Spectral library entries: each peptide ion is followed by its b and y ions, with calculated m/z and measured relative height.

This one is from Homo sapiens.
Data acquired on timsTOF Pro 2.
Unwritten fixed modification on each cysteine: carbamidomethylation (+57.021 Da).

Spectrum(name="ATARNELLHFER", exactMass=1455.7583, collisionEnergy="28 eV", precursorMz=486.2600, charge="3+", peakList={294.648: (373, "y4^2"), 322.162: (336, "b6^2"), 351.190: (318, "y5^2"), 400.230: (97, "b4"), 451.230: (359, "y3"), 472.253: (46, "y7^2"), 514.273: (55, "b5"), 588.289: (1000, "y4"), 642.844: (240, "y10^2"), 643.316: (419, "b6"), 693.368: (221, "y11^2"), 701.373: (313, "y5"), 756.400: (147, "b7"), 869.484: (180, "b8"), 943.500: (198, "y7")})

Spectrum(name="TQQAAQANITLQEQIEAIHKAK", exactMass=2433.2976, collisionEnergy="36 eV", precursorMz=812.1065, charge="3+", peakList={230.114: (891, "b2"), 346.245: (344, "y3"), 358.172: (859, "b3"), 429.209: (172, "b4"), 483.304: (828, "y4"), 500.246: (875, "b5"), 583.830: (812, "y10^2"), 596.388: (453, "y5"), 628.305: (312, "b6"), 667.425: (734, "y6"), 754.925: (1000, "y13^2"), 796.468: (547, "y7"), 811.467: (500, "y14^2"), 813.385: (391, "b8"), 868.489: (172, "y15^2"), 904.007: (547, "y16^2"), 909.552: (562, "y8"), 968.037: (328, "y17^2"), 1003.555: (938, "y18^2"), 1039.074: (391, "y19^2"), 1103.103: (422, "y20^2"), 1109.085: (906, "b20^2"), 1166.653: (562, "y10"), 1294.711: (719, "y11"), 1407.795: (531, "y12"), 1508.843: (156, "y13")})

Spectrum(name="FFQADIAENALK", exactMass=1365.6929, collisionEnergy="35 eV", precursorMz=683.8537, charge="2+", peakList={260.197: (920, "y2"), 331.234: (220, "y3"), 423.203: (240, "b3"), 445.277: (940, "y4"), 494.240: (840, "b4"), 574.320: (600, "y5"), 609.267: (880, "b5"), 645.357: (600, "y6"), 873.468: (720, "y8"), 944.505: (1000, "y9"), 1072.563: (440, "y10"), 1220.595: (680, "b11")})

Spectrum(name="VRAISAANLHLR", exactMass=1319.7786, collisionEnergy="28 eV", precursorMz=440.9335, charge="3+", peakList={256.177: (205, "b2"), 288.203: (438, "y2"), 327.214: (482, "b3"), 362.217: (679, "y6^2"), 425.262: (848, "y3"), 440.298: (581, "b4"), 527.330: (1000, "b5"), 538.346: (536, "y4"), 598.367: (723, "b6"), 652.389: (188, "y5"), 669.404: (339, "b7"), 723.426: (196, "y6"), 783.447: (509, "b8"), 881.495: (322, "y8")})

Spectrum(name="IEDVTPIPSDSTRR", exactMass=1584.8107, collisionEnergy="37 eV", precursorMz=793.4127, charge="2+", peakList={358.161: (755, "b3"), 457.229: (274, "b4"), 519.300: (1000, "y4"), 558.277: (528, "b5"), 634.327: (594, "y5"), 655.330: (387, "b6"), 768.414: (94, "b7"), 818.411: (198, "y7"), 1028.548: (94, "y9"), 1067.526: (642, "b10"), 1129.596: (208, "y10"), 1343.691: (415, "y12"), 1411.706: (377, "b13")})

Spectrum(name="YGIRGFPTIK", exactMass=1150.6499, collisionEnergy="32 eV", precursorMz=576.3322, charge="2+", peakList={260.197: (721, "y2"), 361.245: (180, "y3"), 458.297: (361, "y4"), 490.277: (951, "b4"), 547.299: (180, "b5"), 662.387: (803, "y6"), 694.367: (197, "b6"), 791.420: (475, "b7"), 818.488: (623, "y7"), 892.468: (738, "b8"), 1005.552: (1000, "b9")})

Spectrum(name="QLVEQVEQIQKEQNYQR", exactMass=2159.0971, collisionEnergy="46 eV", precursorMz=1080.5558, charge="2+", peakList={470.261: (700, "b4"), 598.320: (867, "b5"), 697.388: (1000, "b6"), 837.385: (333, "y6"), 1067.573: (933, "b9"), 1093.538: (733, "y8"), 1334.681: (333, "y10"), 1463.724: (333, "y11"), 1580.828: (767, "b13")})

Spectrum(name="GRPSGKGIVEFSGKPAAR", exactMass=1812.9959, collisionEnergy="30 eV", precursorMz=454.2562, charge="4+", peakList={207.627: (1000, "y4^2"), 246.156: (238, "y2"), 292.169: (515, "b6^2"), 317.193: (426, "y3"), 320.680: (792, "b7^2"), 377.222: (277, "b8^2"), 398.215: (218, "b4"), 414.246: (911, "y4"), 417.235: (822, "y8^2"), 455.236: (238, "b5"), 481.756: (297, "y9^2"), 542.341: (119, "y5"), 583.331: (257, "b6"), 599.362: (119, "y6"), 640.353: (416, "b7"), 686.394: (109, "y7"), 753.437: (208, "b8"), 833.463: (653, "y8"), 981.548: (129, "b10")})